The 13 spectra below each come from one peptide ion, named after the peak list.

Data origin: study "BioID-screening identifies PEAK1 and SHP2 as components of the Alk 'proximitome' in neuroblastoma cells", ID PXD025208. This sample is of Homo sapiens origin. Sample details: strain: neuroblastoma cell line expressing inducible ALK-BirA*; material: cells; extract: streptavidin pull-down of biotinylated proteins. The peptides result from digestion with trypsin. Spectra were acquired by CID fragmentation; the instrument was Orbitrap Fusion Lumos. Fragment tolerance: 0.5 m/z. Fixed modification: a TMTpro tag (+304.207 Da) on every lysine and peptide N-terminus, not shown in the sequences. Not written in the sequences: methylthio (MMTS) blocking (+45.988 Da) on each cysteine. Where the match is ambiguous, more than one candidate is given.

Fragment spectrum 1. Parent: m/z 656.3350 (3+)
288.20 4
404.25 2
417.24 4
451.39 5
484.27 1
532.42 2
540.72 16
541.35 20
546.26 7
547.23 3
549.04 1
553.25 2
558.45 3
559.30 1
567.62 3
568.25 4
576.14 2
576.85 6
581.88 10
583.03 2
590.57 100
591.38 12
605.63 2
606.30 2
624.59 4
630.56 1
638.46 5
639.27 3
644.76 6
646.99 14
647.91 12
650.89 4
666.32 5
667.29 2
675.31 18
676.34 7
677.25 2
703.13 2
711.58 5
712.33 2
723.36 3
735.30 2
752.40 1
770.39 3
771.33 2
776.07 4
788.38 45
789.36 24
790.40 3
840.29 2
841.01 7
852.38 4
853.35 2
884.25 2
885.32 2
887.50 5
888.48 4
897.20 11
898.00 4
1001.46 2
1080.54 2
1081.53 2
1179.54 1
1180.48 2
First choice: VCIGENNVIEEEIR 99%
Matched intensity: 68%
Bond coverage: 13 of 13
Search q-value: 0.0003
Protein match: ALK tyrosine kinase receptor (ALK, Q9UM73)
Position in protein: 793-806
Protein's organism: Homo sapiens
Neutral mass: 1965.983 Da
Marked peaks:
  288.20 y2+
  417.24 y3+
  546.26 y4+
  675.31 y5+
  788.38 y6+
  887.50 y7+
  1001.46 y8+
  558.45 y9++
  404.25 b1+
  553.25 b2+
  666.32 b3+
  723.36 b4+
  852.38 b5+
  1080.54 b7+
  540.72 b7++
  1179.54 b8+
  590.57 b8++
  646.99 b9++
  711.58 b10++
  776.07 b11++
  840.29 b12++
  897.20 b13++
  770.39 y6-H2O+
  547.23 y4+ M+1
  667.29 b3+ M+1
  676.34 y5+ M+1
  771.33 y6-H2O+ M+1
  789.36 y6+ M+1
  853.35 b5+ M+1
  1081.53 b7+ M+1

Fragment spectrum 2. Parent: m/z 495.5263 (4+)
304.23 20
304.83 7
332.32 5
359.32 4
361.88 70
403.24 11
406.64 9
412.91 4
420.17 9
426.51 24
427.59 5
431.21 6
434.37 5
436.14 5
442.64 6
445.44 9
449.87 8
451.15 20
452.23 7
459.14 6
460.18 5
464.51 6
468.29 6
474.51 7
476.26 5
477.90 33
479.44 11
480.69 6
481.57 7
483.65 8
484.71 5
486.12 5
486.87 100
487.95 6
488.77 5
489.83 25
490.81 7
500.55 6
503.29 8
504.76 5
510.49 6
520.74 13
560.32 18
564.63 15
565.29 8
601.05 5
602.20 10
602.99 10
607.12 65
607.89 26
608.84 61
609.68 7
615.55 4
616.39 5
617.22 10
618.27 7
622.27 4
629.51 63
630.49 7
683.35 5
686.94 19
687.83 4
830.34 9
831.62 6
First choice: DKFEEDRIYR 99%
Matched intensity: 36%
Bond coverage: 4 of 9
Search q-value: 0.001
Protein match: Acetyl-CoA carboxylase 1 (ACACA, Q13085)
Position in protein: 1362-1371
Protein's organism: Homo sapiens
Neutral mass: 1978.076 Da
Marked peaks:
  451.15 y3+
  607.12 y4+
  304.23 y4++
  361.88 y5++
  520.74 y9+++
  420.17 b1+
  629.51 b5++
  686.94 b6++
  426.51 y6++ or b2++
  564.63 y8++ or b4++
  452.23 y3+ M+1

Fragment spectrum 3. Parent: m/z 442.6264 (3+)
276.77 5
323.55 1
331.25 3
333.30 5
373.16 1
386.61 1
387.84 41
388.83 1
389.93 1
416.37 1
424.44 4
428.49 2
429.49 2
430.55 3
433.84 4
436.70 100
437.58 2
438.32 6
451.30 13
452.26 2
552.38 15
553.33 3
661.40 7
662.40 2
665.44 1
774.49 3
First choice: AATILTK 98%
Matched intensity: 90%
Bond coverage: 3 of 6
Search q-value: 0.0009
Protein match: Condensin complex subunit 2 (NCAPH, Q15003)
Position in protein: 489-495
Protein's organism: Homo sapiens
Neutral mass: 1324.857 Da
Marked peaks:
  451.30 y1+
  552.38 y2+
  276.77 y2++
  665.44 y3+
  333.30 y3++
  661.40 b4+
  331.25 b4++
  774.49 b5+
  387.84 b5++
  438.32 b6++
  436.70 parent-H2O+++
  452.26 y1+ M+1
  553.33 y2+ M+1
  662.40 b4+ M+1

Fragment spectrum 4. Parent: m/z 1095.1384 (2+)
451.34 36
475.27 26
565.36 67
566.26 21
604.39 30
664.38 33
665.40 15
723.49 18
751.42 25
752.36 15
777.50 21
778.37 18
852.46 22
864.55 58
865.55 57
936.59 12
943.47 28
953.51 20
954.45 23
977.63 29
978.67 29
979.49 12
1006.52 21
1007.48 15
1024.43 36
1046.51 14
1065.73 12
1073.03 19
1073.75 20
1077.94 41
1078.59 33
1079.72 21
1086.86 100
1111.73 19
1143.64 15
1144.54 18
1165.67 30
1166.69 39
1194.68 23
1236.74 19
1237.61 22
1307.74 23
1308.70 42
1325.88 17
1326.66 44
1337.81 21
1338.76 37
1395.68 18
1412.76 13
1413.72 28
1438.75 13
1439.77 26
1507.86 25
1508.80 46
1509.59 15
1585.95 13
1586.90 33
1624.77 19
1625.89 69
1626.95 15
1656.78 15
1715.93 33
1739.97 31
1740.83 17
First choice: GIEFTTASTLSLVNK 99%
Matched intensity: 44%
Bond coverage: 13 of 14
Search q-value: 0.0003
Protein match: Protein SON (SON, P18583)
Position in protein: 1611-1625
Protein's organism: Homo sapiens
Neutral mass: 2188.262 Da
Marked peaks:
  451.34 y1+
  565.36 y2+
  664.38 y3+
  777.50 y4+
  864.55 y5+
  977.63 y6+
  1078.59 y7+
  1165.67 y8+
  1236.74 y9+
  1337.81 y10+
  1438.75 y11+
  1585.95 y12+
  475.27 b2+
  604.39 b3+
  751.42 b4+
  852.46 b5+
  953.51 b6+
  1024.43 b7+
  1412.76 b11+
  1624.77 b13+
  1006.52 b7-H2O+
  1194.68 b9-H2O+
  1307.74 b10-H2O+
  1507.86 b12-H2O+
  723.49 a4+
  566.26 y2+ M+1
  665.40 y3+ M+1
  752.36 b4+ M+1
  1007.48 b7-H2O+ M+1
  1079.72 y7+ M+1

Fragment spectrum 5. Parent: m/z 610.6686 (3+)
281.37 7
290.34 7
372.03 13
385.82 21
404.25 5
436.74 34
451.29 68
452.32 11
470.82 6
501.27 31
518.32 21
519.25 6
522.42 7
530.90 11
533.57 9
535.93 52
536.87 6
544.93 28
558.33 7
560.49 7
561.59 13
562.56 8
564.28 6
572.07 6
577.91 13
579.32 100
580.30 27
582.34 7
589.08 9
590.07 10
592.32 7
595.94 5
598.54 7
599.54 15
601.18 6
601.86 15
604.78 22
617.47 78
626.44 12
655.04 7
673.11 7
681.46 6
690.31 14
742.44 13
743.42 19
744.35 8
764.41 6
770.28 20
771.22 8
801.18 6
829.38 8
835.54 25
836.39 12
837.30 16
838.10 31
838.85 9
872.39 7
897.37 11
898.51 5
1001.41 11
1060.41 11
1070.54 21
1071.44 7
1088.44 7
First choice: VNPQEESYQK 99%
Matched intensity: 61%
Bond coverage: 8 of 9
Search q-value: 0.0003
Protein match: 3',5'-cyclic-AMP phosphodiesterase 4B (PDE4B, Q07343)
Position in protein: 208-217
Protein's organism: Homo sapiens
Neutral mass: 1828.984 Da
Marked peaks:
  451.29 y1+
  579.32 y2+
  290.34 y2++
  742.44 y3+
  829.38 y4+
  404.25 b1+
  518.32 b2+
  743.42 b4+
  872.39 b5+
  436.74 b5++
  1001.41 b6+
  501.27 b6++
  1088.44 b7+
  544.93 b7++
  626.44 b8++
  690.31 b9++
  470.82 y5-H2O++
  535.93 b7-H2O++
  617.47 b8-H2O++
  681.46 b9-H2O++
  1070.54 b7-H2O+ or y6-NH3+
  604.78 parent-H2O+++
  452.32 y1+ M+1
  519.25 b2+ M+1
  580.30 y2+ M+1
  744.35 b4+ M+1

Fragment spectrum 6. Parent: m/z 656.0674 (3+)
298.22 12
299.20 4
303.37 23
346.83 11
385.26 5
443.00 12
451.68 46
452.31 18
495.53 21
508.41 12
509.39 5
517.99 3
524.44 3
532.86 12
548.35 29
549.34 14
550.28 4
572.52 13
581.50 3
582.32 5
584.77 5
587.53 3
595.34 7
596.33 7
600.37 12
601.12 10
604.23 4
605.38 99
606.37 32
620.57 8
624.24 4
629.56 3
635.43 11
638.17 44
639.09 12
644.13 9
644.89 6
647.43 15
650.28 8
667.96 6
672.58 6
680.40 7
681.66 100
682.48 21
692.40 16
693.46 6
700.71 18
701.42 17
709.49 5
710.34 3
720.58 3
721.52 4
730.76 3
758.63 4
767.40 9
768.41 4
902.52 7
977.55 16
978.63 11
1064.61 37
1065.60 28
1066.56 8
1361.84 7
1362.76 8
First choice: VLYSPISPLSPGK 99%
Matched intensity: 68%
Bond coverage: 9 of 12
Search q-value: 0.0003
Protein match: Protein piccolo (PCLO, Q9Y6V0)
Position in protein: 3622-3634
Protein's organism: Homo sapiens
Neutral mass: 1965.180 Da
Marked peaks:
  508.41 y2+
  605.38 y3+
  303.37 y3++
  692.40 y4+
  346.83 y4++
  902.52 y6+
  451.68 y6++
  495.53 y7++
  600.37 y9++
  644.13 y10++
  680.40 b3+
  767.40 b4+
  977.55 b6+
  1064.61 b7+
  532.86 b7++
  581.50 b8++
  638.17 b9++
  1361.84 b10+
  681.66 b10++
  758.63 b12++
  443.00 y6-H2O++
  572.52 b8-H2O++
  672.58 b10-H2O++
  650.28 parent-H2O+++
  509.39 y2+ M+1
  606.37 y3+ M+1
  693.46 y4+ M+1
  768.41 b4+ M+1
  978.63 b6+ M+1
  1065.60 b7+ M+1

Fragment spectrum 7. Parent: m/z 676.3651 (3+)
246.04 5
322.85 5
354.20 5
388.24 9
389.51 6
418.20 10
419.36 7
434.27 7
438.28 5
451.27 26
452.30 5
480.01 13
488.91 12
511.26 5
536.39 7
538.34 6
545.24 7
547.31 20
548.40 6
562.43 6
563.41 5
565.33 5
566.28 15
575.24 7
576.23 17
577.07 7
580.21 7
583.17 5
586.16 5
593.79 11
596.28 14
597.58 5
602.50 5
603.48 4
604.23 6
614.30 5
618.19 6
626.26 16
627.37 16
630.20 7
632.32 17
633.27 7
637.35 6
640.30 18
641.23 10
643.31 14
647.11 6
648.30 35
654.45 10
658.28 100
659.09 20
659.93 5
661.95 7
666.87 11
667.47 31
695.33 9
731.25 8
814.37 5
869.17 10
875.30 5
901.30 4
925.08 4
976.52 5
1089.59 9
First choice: LEAQETLNEEDK 99%
Matched intensity: 41%
Bond coverage: 7 of 11
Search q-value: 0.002
Protein match: Bromodomain adjacent to zinc finger domain protein 2A (BAZ2A, Q9UIF9)
Position in protein: 696-707
Protein's organism: Homo sapiens
Neutral mass: 2026.073 Da
Marked peaks:
  451.27 y1+
  566.28 y2+
  695.33 y3+
  418.20 b1+
  547.31 b2+
  976.52 b6+
  488.91 b6++
  1089.59 b7+
  545.24 b7++
  666.87 b9++
  434.27 y1-NH3+
  632.32 y8-H2O++
  480.01 b6-H2O++
  658.28 b9-H2O++
  593.79 b8-H2O++ or b8-NH3++
  452.30 y1+ M+1
  548.40 b2+ M+1

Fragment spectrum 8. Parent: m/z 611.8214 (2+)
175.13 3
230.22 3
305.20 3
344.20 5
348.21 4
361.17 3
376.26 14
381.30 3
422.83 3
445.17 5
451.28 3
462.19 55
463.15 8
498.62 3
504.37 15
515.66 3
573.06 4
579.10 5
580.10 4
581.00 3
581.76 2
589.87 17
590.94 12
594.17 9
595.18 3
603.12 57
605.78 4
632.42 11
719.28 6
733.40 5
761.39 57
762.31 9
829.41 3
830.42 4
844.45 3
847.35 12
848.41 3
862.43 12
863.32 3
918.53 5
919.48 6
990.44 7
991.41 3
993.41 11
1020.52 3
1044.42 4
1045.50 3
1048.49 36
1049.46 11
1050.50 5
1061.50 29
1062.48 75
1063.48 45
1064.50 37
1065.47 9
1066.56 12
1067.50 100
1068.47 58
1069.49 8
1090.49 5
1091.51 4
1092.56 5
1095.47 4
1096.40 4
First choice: AQQETGER 99%
Matched intensity: 40%
Bond coverage: 7 of 7
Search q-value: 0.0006
Protein match: Ankyrin repeat and LEM domain-containing protein 2 (ANKLE2, Q86XL3)
Position in protein: 612-619
Protein's organism: Homo sapiens
Neutral mass: 1221.628 Da
Marked peaks:
  175.13 y1+
  361.17 y3+
  462.19 y4+
  719.28 y6+
  847.35 y7+
  376.26 b1+
  504.37 b2+
  632.42 b3+
  761.39 b4+
  862.43 b5+
  919.48 b6+
  1048.49 b7+
  344.20 y3-NH3+
  445.17 y4-NH3+
  829.41 y7-H2O+
  830.42 y7-NH3+
  844.45 b5-H2O+
  348.21 a1+
  733.40 a4+
  1020.52 a7+
  603.12 parent-H2O++
  463.15 y4+ M+1
  762.31 b4+ M+1
  848.41 y7+ M+1
  863.32 b5+ M+1
  1049.46 b7+ M+1

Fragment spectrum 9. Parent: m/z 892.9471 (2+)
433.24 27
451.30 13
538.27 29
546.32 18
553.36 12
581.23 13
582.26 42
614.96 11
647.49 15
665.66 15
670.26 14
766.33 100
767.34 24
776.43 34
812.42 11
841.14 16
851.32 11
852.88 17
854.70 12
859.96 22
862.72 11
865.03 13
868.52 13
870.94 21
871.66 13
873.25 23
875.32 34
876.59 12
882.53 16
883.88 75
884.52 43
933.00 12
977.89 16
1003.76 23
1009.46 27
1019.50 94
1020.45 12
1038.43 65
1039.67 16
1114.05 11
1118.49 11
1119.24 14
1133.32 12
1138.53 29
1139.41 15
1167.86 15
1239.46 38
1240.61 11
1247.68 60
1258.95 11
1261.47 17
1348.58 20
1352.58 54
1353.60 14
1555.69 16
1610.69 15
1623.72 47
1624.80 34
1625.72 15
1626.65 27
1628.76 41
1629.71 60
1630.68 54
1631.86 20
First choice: QLTEQDVETICR 99%
Matched intensity: 44%
Bond coverage: 9 of 11
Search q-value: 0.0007
Protein match: Chromodomain-helicase-DNA-binding protein 7 (CHD7, Q9P2D1)
Position in protein: 1633-1644
Protein's organism: Homo sapiens
Neutral mass: 1783.880 Da
Marked peaks:
  538.27 y4+
  766.33 y6+
  1009.46 y8+
  1138.53 y9+
  1239.46 y10+
  1352.58 y11+
  433.24 b1+
  546.32 b2+
  647.49 b3+
  776.43 b4+
  1019.50 b6+
  1118.49 b7+
  1247.68 b8+
  1348.58 b9+
  1610.69 b11+
  883.88 parent-H2O++
  767.34 y6+ M+1
  1020.45 b6+ M+1
  1139.41 y9+ M+1
  1240.61 y10+ M+1
  1353.60 y11+ M+1

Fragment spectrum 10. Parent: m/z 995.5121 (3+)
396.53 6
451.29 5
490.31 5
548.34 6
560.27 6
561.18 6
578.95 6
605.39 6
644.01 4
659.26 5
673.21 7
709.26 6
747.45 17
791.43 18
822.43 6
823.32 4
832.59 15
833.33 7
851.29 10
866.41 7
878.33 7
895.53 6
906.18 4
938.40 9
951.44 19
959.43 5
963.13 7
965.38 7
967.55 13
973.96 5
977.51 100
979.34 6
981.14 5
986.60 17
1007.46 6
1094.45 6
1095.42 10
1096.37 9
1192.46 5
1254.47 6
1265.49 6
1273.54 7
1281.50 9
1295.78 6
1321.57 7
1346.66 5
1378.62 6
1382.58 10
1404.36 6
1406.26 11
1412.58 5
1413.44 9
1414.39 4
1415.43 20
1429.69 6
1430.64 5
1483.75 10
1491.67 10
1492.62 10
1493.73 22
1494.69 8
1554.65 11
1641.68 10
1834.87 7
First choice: ATQWNSAEEGLPTNSTSDSRPK 99%
Matched intensity: 24%
Bond coverage: 9 of 21
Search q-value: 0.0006
Protein match: 1-phosphatidylinositol 3-phosphate 5-kinase (PIKFYVE, Q9Y2I7)
Position in protein: 1690-1711
Protein's organism: Homo sapiens
Neutral mass: 2983.514 Da
Marked peaks:
  451.29 y1+
  548.34 y2+
  1094.45 y7+
  1295.78 y9+
  1493.73 y11+
  747.45 y11++
  832.59 y13++
  1254.47 y20++
  605.39 b3+
  1192.46 b8+
  1321.57 b9+
  1491.67 b11+
  791.43 y4+ or b4+
  1492.62 b11+ M+1
  1494.69 y11+ M+1

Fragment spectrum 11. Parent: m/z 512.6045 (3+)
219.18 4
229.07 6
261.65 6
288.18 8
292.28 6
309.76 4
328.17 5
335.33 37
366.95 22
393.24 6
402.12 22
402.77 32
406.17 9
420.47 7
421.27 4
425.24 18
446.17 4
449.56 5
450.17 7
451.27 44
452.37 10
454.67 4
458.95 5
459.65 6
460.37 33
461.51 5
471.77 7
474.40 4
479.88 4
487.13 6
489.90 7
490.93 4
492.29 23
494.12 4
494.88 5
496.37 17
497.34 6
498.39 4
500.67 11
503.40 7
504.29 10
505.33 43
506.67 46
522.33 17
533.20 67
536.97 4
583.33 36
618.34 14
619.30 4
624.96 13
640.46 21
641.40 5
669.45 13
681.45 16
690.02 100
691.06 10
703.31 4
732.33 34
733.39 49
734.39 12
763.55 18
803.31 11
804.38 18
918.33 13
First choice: TVLDACSAHIR 99%
Matched intensity: 45%
Bond coverage: 10 of 10
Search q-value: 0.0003
Protein match: Tyrosine-protein phosphatase non-receptor type 13 (PTPN13, Q12923)
Position in protein: 148-158
Protein's organism: Homo sapiens
Neutral mass: 1534.792 Da
Marked peaks:
  288.18 y2+
  425.24 y3+
  496.37 y4+
  583.33 y5+
  292.28 y5++
  732.33 y6+
  366.95 y6++
  803.31 y7+
  402.12 y7++
  918.33 y8+
  459.65 y8++
  406.17 b1+
  505.33 b2+
  618.34 b3+
  733.39 b4+
  804.38 b5+
  402.77 b5++
  624.96 b9++
  681.45 b10++
  506.67 parent-H2O+++
  497.34 y4+ M+1
  619.30 b3+ M+1
  734.39 b4+ M+1

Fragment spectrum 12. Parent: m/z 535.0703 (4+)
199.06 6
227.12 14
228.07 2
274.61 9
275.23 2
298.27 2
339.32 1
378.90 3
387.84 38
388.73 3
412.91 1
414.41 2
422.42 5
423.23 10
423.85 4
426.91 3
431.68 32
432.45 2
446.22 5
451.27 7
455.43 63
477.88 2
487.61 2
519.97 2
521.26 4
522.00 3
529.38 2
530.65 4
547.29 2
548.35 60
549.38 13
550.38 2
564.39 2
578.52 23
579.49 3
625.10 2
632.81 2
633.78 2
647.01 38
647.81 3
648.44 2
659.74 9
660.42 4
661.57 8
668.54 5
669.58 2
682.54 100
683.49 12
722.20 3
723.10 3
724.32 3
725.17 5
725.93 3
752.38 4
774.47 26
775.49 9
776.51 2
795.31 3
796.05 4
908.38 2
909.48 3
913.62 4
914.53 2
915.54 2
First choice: SKPSFHAPEPK 99%
Matched intensity: 71%
Bond coverage: 5 of 10
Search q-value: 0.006
Protein match: Mitogen-activated protein kinase kinase kinase kinase 4 (MAP4K4, O95819)
Position in protein: 547-557
Protein's organism: Homo sapiens
Neutral mass: 2136.252 Da
Marked peaks:
  451.27 y1+
  548.35 y2+
  274.61 y2++
  774.47 y4+
  387.84 y4++
  423.23 y5++
  578.52 b5++
  647.01 b6++
  431.68 b6+++
  682.54 b7++
  455.43 b7+++
  549.38 y2+ M+1
  775.49 y4+ M+1

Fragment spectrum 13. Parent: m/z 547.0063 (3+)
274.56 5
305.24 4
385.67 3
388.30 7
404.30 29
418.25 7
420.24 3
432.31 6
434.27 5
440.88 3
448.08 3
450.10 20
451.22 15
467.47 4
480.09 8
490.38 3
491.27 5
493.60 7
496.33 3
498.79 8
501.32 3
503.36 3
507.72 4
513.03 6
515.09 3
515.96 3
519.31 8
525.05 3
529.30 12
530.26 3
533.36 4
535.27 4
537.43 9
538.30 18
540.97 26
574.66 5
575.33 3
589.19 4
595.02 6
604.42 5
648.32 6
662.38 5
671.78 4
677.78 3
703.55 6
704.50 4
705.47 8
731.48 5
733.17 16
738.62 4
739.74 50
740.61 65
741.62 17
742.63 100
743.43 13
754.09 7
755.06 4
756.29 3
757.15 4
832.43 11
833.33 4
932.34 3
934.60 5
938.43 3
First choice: VSGNLATIQK 85%; or anything else 15%
Matched intensity: 12%
Bond coverage: 3 of 9
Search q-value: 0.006
Protein match: Rho GTPase-activating protein 15 (ARHGAP15, Q53QZ3)
Position in protein: 318-327
Protein's organism: Homo sapiens
Neutral mass: 1637.997 Da
Marked peaks:
  404.30 b1+
  491.27 b2+
  662.38 b4+
  537.43 y7-H2O++
  540.97 parent-H2O+++